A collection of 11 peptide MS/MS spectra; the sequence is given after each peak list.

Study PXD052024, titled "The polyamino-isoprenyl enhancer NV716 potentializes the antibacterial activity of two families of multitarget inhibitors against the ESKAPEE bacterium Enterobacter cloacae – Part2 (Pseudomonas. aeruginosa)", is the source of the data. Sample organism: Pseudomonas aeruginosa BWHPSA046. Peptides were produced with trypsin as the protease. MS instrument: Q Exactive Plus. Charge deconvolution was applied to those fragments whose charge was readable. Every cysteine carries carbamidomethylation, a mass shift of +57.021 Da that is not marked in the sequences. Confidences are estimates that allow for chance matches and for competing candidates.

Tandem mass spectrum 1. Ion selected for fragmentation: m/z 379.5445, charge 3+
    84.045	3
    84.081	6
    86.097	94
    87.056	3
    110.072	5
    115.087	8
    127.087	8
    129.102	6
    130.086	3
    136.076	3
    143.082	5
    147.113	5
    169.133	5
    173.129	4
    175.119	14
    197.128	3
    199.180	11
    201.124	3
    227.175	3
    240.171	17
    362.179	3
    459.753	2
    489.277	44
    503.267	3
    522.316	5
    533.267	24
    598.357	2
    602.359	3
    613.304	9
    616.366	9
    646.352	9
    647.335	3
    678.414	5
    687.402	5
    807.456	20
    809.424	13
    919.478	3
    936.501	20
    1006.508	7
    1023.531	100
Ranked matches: {"LSEERPHLR": "high, 99%"}
Bond coverage: 6 of 8
Explained peaks:
mz,ion
175.119,y_1
522.316,y_4
678.414,y_5
807.456,y_6
936.501,y_7
1023.531,y_8
201.124,b_2
919.478,y_7-NH3
459.753,y_7-H2O++
1006.508,y_8-NH3
503.267,y_8-H2O++
173.129,a_2
84.045,E-H2O immonium
86.097,L/I immonium
110.072,H immonium

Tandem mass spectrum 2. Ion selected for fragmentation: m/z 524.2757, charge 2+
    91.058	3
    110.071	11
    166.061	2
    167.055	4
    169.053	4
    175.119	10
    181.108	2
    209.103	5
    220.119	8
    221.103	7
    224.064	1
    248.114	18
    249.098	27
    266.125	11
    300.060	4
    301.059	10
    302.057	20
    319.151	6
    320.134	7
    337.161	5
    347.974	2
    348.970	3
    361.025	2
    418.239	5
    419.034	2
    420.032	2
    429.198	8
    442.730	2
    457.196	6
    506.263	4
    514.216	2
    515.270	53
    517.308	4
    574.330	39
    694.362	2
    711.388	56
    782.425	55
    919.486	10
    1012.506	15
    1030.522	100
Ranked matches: {"QHAHGVTAAR": "high, 99%"}
Bond coverage: 7 of 9
Explained peaks:
mz,ion
175.119,y_1
418.239,y_4
517.308,y_5
574.330,y_6
711.388,y_7
782.425,y_8
919.486,y_9
266.125,b_2
337.161,b_3
694.362,y_7-NH3
248.114,b_2-H2O
249.098,b_2-NH3
319.151,b_3-H2O
320.134,b_3-NH3
457.196,b_4-NH3
514.216,b_5-NH3
515.270,p-H2O++
181.108,internal HA-CO
209.103,internal HA
110.071,H immonium

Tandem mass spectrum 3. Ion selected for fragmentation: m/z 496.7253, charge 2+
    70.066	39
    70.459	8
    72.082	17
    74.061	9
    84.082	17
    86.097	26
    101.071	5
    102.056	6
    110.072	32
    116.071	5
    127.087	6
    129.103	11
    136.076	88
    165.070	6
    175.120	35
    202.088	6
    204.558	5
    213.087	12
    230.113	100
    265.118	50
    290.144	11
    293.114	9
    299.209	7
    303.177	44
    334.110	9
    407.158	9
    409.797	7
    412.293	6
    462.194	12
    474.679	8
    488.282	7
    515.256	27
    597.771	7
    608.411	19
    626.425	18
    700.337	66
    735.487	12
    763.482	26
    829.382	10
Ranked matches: {"YENAPDQR": "high, 99%"}
Bond coverage: 6 of 7
Explained peaks:
mz,ion
175.120,y_1
303.177,y_2
515.256,y_4
700.337,y_6
829.382,y_7
293.114,b_2
407.158,b_3
265.118,a_2
213.087,internal PD
70.066,P immonium
101.071,Q immonium
102.056,E immonium
136.076,Y immonium

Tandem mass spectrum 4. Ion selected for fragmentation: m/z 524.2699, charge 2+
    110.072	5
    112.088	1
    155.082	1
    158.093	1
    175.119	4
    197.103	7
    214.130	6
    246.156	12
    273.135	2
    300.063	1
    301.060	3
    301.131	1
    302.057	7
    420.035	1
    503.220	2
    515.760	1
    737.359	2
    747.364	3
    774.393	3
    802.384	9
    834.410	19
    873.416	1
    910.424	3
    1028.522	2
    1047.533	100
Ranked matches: {"GRPGFSAEAR": "fairly high, 90%"}
Bond coverage: 4 of 9
Explained peaks:
mz,ion
175.119,y_1
246.156,y_2
737.359,y_7
834.410,y_8
214.130,b_2
802.384,b_8
873.416,b_9
158.093,y_1-NH3
197.103,b_2-NH3
774.393,a_8
515.760,p-NH3++
1047.533,p
112.088,R-NH3 immonium

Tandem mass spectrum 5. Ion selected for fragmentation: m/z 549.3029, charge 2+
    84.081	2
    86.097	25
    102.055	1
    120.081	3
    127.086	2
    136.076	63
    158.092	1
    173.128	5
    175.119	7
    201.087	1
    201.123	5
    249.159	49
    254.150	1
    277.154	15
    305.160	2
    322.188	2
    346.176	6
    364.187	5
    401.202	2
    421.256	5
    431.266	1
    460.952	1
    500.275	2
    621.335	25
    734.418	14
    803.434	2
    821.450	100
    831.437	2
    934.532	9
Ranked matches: {"YLSLAEVFR": "high, 99%"}
Bond coverage: 7 of 8
Explained peaks:
mz,ion
175.119,y_1
322.188,y_2
421.256,y_3
621.335,y_5
734.418,y_6
821.450,y_7
934.532,y_8
277.154,b_2
364.187,b_3
158.092,y_1-NH3
305.160,y_2-NH3
803.434,y_7-H2O
346.176,b_3-H2O
249.159,a_2
173.128,internal LS-CO
201.087,internal AE
201.123,internal LS
401.202,internal SLAE
86.097,L/I immonium
102.055,E immonium
120.081,F immonium
136.076,Y immonium

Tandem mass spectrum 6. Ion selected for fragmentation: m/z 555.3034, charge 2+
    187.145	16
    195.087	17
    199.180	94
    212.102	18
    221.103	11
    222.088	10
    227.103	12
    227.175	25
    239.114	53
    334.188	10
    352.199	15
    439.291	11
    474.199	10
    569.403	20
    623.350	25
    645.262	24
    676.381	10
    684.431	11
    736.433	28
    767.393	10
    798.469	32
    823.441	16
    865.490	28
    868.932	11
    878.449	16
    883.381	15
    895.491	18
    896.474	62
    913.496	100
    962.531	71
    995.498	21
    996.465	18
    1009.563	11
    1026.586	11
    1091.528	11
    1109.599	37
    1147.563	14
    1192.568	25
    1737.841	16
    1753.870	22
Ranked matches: {"FPELYTALR": "high, 99%"}
Bond coverage: 4 of 8
Explained peaks:
mz,ion
623.350,y_5
736.433,y_6
865.490,y_7
962.531,y_8
1109.599,p

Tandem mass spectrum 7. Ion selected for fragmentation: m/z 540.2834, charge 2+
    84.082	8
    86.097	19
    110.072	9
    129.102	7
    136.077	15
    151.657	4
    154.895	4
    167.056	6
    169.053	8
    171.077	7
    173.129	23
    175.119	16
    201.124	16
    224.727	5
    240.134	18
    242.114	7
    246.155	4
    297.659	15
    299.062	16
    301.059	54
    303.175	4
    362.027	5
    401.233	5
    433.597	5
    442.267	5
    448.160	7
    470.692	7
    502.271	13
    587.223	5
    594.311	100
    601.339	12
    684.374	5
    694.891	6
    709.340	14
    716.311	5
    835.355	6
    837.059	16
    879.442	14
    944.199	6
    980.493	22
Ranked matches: {"VTGIDPGHQR": "high, 99%"}
Bond coverage: 6 of 9
Explained peaks:
mz,ion
175.119,y_1
303.175,y_2
594.311,y_5
297.659,y_5++
709.340,y_6
879.442,y_8
980.493,y_9
201.124,b_2
240.134,b_3-H2O
173.129,a_2
86.097,L/I immonium
110.072,H immonium

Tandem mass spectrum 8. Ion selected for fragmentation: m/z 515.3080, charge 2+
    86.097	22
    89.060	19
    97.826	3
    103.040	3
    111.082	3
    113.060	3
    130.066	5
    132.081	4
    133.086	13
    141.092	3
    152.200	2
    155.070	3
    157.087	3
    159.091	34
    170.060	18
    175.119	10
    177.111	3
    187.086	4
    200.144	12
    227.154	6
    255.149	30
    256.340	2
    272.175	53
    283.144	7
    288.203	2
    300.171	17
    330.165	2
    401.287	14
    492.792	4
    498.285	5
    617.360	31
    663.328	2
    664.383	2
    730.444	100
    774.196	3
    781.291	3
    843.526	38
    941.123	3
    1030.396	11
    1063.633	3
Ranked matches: {"WLLTDLLR": "high, 99%"}
Bond coverage: 6 of 7
Explained peaks:
mz,ion
175.119,y_1
288.203,y_2
401.287,y_3
617.360,y_5
730.444,y_6
843.526,y_7
300.171,b_2
272.175,a_2
330.165,internal LTD
86.097,L/I immonium
159.091,W immonium

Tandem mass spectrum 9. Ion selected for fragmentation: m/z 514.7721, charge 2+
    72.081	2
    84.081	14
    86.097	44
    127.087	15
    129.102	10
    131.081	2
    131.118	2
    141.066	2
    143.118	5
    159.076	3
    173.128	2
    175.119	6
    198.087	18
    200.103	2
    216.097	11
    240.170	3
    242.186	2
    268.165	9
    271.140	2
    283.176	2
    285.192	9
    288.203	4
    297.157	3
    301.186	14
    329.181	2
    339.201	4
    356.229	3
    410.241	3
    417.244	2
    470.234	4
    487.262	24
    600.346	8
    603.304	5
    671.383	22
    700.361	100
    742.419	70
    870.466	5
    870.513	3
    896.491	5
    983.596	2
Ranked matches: {"ASGLPGEEIR": "high, 99%"}
Bond coverage: 7 of 9
Explained peaks:
mz,ion
175.119,y_1
288.203,y_2
417.244,y_3
603.304,y_5
700.361,y_6
870.466,y_8
159.076,b_2
216.097,b_3
329.181,b_4
141.066,b_2-H2O
198.087,b_3-H2O
131.081,a_2
301.186,a_4
268.165,internal GLP
86.097,L/I immonium

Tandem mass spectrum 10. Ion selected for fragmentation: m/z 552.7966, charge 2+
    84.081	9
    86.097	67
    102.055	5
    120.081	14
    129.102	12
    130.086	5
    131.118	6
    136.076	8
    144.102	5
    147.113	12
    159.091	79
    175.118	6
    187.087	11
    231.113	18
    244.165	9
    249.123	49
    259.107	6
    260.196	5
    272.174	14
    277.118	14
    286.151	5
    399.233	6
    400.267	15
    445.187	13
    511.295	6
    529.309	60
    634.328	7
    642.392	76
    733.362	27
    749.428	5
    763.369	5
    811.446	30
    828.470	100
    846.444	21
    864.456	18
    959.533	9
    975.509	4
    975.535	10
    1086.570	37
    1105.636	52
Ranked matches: {"EFWIERPK": "high, 99%"}
Bond coverage: 7 of 7
Explained peaks:
mz,ion
147.113,y_1
244.165,y_2
400.267,y_3
529.309,y_4
642.392,y_5
828.470,y_6
975.535,y_7
277.118,b_2
129.102,y_1-H2O
130.086,y_1-NH3
511.295,y_4-H2O
811.446,y_6-NH3
259.107,b_2-H2O
445.187,b_3-H2O
102.055,a_1
249.123,a_2
286.151,internal ER
399.233,internal IER
84.081,K-NH3 immonium
86.097,L/I immonium
120.081,F immonium
159.091,W immonium

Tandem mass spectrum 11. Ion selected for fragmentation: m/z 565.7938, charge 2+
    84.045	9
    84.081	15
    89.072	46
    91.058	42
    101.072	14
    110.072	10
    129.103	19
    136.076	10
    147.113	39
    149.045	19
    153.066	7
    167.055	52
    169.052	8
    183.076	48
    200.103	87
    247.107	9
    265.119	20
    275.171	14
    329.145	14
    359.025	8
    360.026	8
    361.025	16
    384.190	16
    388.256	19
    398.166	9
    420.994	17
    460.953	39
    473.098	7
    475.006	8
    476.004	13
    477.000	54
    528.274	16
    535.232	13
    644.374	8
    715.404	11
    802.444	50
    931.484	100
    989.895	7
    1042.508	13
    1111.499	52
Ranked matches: {"AQESAQQIQK": "high, 99%"}
Bond coverage: 7 of 9
Explained peaks:
mz,ion
147.113,y_1
275.171,y_2
388.256,y_3
644.374,y_5
715.404,y_6
802.444,y_7
931.484,y_8
200.103,b_2
329.145,b_3
129.103,y_1-H2O
1042.508,y_9-NH3
183.076,b_2-NH3
398.166,b_4-H2O
84.045,E-H2O immonium
84.081,K-NH3 immonium
101.072,Q immonium